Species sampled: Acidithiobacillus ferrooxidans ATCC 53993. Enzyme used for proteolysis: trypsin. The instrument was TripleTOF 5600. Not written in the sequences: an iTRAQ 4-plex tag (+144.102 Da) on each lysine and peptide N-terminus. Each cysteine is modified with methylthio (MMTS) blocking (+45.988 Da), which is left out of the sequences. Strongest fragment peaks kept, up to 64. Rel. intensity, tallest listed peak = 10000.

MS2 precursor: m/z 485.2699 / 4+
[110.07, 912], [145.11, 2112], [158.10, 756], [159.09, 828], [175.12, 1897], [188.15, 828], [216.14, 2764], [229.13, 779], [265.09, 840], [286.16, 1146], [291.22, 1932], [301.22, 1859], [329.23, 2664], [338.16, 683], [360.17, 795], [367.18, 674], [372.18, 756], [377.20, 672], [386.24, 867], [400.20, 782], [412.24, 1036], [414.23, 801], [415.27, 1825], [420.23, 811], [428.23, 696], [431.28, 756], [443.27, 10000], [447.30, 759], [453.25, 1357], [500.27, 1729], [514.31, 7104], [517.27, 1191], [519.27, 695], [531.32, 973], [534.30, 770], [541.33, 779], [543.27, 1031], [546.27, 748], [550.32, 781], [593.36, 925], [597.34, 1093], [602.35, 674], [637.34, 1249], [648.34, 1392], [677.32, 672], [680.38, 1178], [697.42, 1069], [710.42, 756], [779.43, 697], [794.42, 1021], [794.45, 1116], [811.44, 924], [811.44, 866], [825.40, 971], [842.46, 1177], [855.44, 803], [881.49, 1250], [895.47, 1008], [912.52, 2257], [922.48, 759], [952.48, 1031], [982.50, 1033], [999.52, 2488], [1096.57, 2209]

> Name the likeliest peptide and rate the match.
AINALTNPSTNSYKR - 0.99

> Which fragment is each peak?
175.12 y1, 697.42 y4, 811.44 y5, 912.52 y6, 999.52 y7, 500.27 y7^2, 1096.57 y8, 216.14 b1, 329.23 b2, 443.27 b3, 514.31 b4, 593.36 y3-NH3, 680.38 y4-NH3, 794.42 y5-NH3, 895.47 y6-NH3, 982.50 y7-NH3, 710.42 b6-H2O, 188.15 a1, 415.27 a3, 637.34 int NSYK

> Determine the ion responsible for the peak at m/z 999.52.
The ion at m/z 999.52 is y7, corresponding to the last 7 residues (STNSYKR), charge 1+.

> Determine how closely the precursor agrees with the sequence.
Error -3.6 ppm vs. calculated m/z 485.2716.

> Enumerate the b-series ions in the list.
b1, b2, b3 and b4.

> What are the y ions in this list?
y1, y4, y5, y6, y7 and y8.